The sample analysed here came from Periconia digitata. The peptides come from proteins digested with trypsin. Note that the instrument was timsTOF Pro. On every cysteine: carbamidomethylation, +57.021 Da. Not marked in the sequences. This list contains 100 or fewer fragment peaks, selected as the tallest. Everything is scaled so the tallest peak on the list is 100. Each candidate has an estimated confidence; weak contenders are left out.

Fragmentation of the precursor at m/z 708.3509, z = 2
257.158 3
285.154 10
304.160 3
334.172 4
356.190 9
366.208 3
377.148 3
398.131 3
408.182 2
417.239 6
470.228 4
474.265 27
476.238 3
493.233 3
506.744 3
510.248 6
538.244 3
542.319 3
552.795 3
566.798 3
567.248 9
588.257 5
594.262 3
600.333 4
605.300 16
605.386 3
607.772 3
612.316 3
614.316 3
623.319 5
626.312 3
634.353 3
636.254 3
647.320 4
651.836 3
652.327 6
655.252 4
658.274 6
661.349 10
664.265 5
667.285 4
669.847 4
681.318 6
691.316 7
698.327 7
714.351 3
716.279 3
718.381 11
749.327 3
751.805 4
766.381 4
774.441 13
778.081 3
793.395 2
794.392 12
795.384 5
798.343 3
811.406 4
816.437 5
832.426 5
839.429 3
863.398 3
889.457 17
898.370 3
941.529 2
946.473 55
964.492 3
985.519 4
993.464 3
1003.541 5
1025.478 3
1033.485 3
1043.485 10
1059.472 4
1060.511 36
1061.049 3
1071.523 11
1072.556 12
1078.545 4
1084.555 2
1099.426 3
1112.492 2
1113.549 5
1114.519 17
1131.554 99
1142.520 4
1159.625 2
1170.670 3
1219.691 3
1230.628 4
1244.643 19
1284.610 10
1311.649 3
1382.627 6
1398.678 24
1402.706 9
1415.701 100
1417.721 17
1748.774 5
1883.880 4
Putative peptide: NGLANGGNIMGLER
Estimated probability: 0.99
Other possibilities: n/a
Formula: C57H98N20O20S
Calculated monoisotopic mass: 1414.6987 Da
Precursor mass error: -8.1 ppm
Explained intensity: 60%
Protein match: FAD-binding PCMH-type domain-containing protein (PDIGIT_LOCUS2722, A0A9W4U5B7)
Position in protein: 393-406
Species: Periconia digitata
Order not fixed by the main ion series: N1-G2, E13-R14
Fragment assignments: {"304.160": "y2", "417.239": "y3", "474.265": "y4", "605.300": "y5", "718.381": "y6", "832.426": "y7", "889.457": "y8", "946.473": "y9", "1060.511": "y10", "1131.554": "y11", "1244.643": "y12", "285.154": "b3", "356.190": "b4", "470.228": "b5", "698.327": "b8", "811.406": "b9", "1043.485": "y10-NH3", "1113.549": "y11-H2O", "1114.519": "y11-NH3", "614.316": "y12-NH3^2", "1284.610": "y13-NH3", "567.248": "b7-NH3", "793.395": "b9-H2O", "794.392": "b9-NH3", "257.158": "a3", "1415.701": "parent"}